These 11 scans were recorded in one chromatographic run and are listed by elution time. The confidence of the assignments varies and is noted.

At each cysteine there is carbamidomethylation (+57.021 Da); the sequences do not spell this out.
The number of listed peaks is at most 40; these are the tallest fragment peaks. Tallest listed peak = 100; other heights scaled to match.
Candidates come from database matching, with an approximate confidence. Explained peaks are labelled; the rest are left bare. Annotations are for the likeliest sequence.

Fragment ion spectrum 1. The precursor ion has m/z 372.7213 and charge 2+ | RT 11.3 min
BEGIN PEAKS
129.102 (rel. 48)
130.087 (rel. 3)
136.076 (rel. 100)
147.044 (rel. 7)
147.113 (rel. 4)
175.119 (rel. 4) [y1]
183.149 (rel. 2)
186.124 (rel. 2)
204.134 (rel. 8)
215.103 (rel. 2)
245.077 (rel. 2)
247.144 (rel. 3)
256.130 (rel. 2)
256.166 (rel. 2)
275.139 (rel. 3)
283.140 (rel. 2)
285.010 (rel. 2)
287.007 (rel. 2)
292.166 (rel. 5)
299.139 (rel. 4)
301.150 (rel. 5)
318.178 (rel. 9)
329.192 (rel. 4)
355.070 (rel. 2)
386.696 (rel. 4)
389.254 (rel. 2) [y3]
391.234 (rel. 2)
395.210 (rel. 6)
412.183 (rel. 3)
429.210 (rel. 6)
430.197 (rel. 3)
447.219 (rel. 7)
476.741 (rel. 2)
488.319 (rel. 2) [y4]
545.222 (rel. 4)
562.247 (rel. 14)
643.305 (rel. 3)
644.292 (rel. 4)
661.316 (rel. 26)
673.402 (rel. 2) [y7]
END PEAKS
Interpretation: AGGAVLTR
Conf.: highly likely
Mods: none; Taxon: Mus musculus

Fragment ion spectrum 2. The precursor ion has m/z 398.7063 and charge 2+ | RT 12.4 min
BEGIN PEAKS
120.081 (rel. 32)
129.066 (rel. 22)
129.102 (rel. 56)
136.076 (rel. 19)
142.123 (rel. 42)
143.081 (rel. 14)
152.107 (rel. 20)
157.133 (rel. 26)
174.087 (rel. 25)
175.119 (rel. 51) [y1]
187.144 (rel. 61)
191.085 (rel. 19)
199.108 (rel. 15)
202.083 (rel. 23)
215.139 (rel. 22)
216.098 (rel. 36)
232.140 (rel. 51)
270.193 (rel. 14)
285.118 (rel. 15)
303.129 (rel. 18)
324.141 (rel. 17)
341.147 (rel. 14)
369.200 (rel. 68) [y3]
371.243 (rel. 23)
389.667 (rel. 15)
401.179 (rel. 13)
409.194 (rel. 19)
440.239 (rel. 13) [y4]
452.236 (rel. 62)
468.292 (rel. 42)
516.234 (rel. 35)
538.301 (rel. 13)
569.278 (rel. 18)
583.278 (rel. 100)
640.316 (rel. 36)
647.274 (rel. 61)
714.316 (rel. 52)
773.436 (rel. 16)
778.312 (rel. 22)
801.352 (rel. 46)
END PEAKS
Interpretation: QEVAGHR
Conf.: highly likely
Mods: none; Taxon: Mus musculus

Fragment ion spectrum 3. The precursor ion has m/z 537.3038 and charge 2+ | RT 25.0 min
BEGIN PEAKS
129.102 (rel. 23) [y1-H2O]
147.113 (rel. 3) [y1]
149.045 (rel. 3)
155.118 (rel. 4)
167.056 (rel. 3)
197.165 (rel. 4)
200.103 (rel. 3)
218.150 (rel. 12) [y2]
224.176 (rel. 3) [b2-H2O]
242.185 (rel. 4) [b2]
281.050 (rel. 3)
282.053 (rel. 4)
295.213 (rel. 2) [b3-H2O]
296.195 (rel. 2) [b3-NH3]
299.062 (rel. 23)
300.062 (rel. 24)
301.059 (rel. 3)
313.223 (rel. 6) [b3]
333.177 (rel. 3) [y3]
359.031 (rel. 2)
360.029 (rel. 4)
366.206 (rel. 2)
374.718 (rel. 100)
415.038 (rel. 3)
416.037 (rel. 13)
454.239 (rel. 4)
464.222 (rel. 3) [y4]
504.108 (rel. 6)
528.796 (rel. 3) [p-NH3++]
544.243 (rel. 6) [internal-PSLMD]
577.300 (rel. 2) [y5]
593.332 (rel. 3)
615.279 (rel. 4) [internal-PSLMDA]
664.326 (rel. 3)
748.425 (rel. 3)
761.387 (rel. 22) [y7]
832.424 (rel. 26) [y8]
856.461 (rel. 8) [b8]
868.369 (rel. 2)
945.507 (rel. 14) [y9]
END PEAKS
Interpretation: KLAPSLMDAK
Conf.: almost certain
Mods: none; Taxon: Mus musculus

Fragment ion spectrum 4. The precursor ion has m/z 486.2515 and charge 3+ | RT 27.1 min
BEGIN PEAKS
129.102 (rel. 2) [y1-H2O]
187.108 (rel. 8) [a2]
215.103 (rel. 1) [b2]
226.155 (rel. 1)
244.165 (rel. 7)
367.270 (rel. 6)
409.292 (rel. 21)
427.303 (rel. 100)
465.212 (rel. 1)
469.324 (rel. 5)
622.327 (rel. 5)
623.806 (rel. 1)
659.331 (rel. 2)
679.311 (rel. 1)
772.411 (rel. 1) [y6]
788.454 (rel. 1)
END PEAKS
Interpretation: DVLEDIPRWEGK
Conf.: about even

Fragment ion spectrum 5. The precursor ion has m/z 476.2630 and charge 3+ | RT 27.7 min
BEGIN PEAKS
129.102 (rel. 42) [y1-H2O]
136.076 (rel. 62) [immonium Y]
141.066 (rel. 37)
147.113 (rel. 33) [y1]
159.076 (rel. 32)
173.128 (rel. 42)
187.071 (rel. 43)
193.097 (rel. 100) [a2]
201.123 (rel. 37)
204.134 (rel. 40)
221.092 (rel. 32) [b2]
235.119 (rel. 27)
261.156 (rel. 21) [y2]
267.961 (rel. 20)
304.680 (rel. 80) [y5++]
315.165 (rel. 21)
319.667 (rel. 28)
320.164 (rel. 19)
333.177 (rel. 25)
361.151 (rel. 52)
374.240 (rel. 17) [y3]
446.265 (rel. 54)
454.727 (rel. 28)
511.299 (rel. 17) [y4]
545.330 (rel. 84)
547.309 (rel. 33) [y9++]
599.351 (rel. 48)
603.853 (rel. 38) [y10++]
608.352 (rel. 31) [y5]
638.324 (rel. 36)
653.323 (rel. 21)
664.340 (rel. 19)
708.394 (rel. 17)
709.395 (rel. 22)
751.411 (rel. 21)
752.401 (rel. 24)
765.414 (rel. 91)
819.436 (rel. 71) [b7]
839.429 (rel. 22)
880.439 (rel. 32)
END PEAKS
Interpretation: GYLLTRDPHLNK
Conf.: almost certain
Mods: none; Taxon: Mus musculus
Likely interfering peptide: ADGYVLEGK/2 at m/z 476.24, with 187.071 is b2, 204.134 is y2, 333.177 is y3, 446.265 is y4, 545.330 is y5, 708.394 is y6, 765.414 is y7, 880.439 is y8

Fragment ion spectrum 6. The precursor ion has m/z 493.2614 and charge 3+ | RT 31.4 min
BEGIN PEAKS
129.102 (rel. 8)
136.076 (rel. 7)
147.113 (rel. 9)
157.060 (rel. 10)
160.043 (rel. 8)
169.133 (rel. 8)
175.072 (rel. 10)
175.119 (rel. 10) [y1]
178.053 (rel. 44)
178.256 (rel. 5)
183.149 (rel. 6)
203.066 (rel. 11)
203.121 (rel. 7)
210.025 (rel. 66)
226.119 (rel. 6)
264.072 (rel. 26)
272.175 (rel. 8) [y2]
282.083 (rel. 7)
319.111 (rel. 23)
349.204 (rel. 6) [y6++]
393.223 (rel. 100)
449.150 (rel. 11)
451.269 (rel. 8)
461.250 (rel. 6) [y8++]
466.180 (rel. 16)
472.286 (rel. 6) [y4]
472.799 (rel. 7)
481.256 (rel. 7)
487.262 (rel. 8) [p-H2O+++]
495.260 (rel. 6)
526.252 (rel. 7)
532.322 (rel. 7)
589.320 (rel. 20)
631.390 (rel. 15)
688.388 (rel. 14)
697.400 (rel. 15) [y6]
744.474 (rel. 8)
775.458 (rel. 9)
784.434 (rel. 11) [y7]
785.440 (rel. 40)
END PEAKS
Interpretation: QSVELHSPQSLPR
Conf.: highly likely
Mods: none; Taxon: Mus musculus

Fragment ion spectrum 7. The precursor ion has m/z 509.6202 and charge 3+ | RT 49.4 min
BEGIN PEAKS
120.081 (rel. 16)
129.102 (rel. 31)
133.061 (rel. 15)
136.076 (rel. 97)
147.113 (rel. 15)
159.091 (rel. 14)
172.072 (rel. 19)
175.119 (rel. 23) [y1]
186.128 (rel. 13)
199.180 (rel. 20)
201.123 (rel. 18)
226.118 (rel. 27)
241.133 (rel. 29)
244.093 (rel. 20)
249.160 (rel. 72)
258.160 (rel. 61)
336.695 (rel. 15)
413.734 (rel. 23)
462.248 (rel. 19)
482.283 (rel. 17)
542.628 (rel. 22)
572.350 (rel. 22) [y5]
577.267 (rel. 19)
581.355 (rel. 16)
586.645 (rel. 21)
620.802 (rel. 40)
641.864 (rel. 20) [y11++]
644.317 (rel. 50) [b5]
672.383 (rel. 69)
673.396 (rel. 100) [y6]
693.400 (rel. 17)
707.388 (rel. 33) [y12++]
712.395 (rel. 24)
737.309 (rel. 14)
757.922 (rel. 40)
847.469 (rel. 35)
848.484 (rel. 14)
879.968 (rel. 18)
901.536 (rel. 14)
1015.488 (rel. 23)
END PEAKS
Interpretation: IMERNPITNALVR
Conf.: almost certain
Mods: none; Taxon: Mus musculus

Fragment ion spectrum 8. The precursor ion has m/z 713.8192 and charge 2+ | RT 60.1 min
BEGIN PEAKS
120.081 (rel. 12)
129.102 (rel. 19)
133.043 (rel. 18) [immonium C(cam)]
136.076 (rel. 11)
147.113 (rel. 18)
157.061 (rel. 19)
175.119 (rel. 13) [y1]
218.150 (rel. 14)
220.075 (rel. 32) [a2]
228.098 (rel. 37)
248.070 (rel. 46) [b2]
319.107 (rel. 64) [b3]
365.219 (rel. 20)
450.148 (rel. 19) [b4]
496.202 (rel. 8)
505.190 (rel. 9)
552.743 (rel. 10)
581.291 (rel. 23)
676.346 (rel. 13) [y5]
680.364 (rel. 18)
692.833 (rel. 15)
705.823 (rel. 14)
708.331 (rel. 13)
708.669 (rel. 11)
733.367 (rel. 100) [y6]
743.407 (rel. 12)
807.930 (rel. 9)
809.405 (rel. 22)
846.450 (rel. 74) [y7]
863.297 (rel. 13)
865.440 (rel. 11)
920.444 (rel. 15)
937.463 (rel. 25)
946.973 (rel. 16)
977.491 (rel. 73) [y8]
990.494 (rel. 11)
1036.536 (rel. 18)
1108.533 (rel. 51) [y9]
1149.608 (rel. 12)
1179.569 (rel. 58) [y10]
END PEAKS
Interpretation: SCAMMLGCVIER
Conf.: almost certain
Mods: only the fixed ones; Taxon: Mus musculus

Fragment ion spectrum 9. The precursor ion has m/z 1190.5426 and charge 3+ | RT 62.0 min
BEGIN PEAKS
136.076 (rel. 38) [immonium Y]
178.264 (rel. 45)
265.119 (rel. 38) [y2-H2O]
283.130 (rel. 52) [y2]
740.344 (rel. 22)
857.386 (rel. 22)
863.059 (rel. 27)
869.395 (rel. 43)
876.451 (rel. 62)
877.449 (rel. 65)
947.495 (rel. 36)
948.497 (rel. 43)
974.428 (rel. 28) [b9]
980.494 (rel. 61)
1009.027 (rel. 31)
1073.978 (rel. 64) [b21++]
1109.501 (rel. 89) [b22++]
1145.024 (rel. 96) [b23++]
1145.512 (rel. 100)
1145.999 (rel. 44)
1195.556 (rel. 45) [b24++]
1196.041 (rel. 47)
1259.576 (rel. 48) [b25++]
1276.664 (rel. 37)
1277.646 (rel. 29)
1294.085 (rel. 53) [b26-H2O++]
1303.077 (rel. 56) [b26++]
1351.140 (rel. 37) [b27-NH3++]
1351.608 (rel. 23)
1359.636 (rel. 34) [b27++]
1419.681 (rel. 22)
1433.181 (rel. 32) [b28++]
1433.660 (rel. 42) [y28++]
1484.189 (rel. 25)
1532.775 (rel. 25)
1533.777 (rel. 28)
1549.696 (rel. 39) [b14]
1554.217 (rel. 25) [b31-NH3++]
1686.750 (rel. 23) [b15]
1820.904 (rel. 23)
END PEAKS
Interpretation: RAMANCQAAQGQYVHTGSSGAAATQSLFTASYTY
Conf.: highly likely
Mods: only the fixed ones; Taxon: Mus musculus

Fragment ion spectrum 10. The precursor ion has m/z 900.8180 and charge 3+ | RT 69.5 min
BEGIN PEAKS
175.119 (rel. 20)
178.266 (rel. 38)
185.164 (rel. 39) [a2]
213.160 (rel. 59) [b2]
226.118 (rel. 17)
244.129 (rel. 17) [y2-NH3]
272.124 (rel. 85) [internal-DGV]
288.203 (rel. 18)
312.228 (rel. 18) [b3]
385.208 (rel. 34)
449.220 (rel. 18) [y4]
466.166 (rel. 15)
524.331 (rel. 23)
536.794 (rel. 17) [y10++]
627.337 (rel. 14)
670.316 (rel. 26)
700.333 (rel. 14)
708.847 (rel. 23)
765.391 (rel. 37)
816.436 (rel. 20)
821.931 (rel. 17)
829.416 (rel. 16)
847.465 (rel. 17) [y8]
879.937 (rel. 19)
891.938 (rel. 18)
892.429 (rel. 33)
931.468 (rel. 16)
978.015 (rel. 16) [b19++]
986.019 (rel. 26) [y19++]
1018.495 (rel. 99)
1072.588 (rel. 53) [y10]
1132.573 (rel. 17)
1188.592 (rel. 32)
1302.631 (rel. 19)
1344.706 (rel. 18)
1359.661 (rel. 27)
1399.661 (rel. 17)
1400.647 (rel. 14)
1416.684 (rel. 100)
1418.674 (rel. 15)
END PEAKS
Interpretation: VIVFDGVPSKNTVANSPQTLLAGMNK
Conf.: highly likely
Mods: none; Taxon: Mus musculus

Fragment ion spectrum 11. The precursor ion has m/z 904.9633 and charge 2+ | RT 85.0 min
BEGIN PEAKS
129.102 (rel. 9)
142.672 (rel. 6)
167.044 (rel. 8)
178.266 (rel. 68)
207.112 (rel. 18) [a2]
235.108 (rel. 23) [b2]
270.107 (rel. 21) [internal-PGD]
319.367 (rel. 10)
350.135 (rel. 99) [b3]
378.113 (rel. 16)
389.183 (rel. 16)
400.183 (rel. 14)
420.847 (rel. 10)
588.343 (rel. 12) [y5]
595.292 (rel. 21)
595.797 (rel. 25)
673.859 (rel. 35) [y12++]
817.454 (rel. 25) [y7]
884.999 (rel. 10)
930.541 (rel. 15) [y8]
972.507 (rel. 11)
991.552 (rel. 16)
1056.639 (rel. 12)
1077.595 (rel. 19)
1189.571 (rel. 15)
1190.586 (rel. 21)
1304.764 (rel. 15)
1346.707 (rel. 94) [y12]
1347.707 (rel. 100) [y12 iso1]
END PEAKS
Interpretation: AYDLPGDFLTQALTQR
Conf.: highly likely
Mods: none; Taxon: Mus musculus

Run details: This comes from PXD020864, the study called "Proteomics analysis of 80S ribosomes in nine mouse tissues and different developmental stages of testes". Sample species: Mus musculus. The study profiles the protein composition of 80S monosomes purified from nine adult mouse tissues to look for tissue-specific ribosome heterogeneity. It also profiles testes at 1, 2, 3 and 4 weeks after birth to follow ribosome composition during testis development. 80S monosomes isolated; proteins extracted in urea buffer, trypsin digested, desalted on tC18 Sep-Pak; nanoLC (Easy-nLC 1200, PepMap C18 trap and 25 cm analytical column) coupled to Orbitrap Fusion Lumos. Sample conditions: material: kidney; time: adult; extract: 80S ribosome (monosome) proteins. The digestion used trypsin. Spectra were recorded on Orbitrap Fusion Lumos using HCD fragmentation.